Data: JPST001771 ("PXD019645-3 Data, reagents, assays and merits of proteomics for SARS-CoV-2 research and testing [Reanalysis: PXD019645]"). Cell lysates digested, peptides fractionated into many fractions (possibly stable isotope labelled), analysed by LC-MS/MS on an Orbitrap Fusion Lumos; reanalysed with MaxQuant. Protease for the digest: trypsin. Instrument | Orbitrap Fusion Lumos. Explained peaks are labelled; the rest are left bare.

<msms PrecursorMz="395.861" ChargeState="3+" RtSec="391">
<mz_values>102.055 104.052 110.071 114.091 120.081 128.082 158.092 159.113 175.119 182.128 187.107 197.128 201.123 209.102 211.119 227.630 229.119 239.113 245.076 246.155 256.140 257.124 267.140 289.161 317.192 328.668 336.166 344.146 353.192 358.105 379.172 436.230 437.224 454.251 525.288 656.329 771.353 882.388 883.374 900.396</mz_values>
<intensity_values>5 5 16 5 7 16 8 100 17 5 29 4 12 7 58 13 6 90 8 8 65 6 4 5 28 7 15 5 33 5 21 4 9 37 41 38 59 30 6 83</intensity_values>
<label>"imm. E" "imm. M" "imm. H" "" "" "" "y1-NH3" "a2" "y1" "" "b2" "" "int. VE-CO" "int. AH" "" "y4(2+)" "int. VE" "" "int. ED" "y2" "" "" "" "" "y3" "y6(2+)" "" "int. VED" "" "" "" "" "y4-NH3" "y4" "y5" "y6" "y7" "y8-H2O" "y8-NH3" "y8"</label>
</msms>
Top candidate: VSVEDMAHAAR
P(correct): 99%
Monoisotopic mass: 1184.5608 Da
Backbone bonds with an ion: 9 of 10
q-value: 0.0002
Neutral mass: 1184.561 Da